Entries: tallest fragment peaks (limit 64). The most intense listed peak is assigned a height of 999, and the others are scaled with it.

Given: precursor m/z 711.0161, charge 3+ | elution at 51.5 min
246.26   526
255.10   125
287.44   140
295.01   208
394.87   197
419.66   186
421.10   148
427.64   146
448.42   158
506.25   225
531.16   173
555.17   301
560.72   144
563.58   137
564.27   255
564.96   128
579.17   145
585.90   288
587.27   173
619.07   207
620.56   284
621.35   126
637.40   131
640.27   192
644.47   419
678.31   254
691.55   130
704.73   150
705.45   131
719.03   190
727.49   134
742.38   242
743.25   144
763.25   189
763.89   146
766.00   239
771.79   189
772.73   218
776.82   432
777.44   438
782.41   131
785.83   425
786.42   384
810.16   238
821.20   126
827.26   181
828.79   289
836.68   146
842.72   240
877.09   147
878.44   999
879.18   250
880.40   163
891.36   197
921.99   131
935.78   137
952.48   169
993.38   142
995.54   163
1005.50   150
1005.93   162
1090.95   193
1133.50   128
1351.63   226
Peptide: SRETGLHTEDLEDSIAMVK
Confidence in the match: 99%
Next best: -
Modifications: none
Elemental formula: C88H147N25O34S
Monoisotopic mass: 2130.0263 Da
Mass error: +0.1 ppm
Share of listed intensity explained: 32%
Backbone bonds with an ion: 11 of 18
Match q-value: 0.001
Protein match: MEF2BNB-like protein (At2g39170, O80964)
Location: 57-75
Taxon: Arabidopsis thaliana
Neutral mass: 2130.026 Da
Order not fixed by the main ion series: S1-E3, T4-G5, H7-E9, E12-D13, V18-K19
Interpreted peaks:
y2: 246.26
y4: 448.42
y9: 1005.50
y10++: 560.72
y16+++: 587.27
b5: 531.16
b6: 644.47
b9++: 506.25
b11++: 620.56
b13++: 742.38
b14++: 785.83
b15++: 842.72
b16+++: 585.90
b14-H2O++: 776.82
b10-H2O++ or b10-NH3++: 555.17
y7 or b7-H2O: 763.25
b18++ or b9-H2O: 993.38

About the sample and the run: Sampled organism(s): Arabidopsis thaliana. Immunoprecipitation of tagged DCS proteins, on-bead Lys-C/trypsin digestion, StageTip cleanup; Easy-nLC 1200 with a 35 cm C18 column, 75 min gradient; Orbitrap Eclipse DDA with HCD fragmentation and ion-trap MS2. Sample conditions: genotype: DCS5 overexpression (YFP tag); treatment: immunoprecipitation bait DCS5 (YFP tag). Enzyme used for proteolysis: trypsin. Fragmentation method: HCD. Fragments were measured at unit resolution, so match them within 0.5 m/z.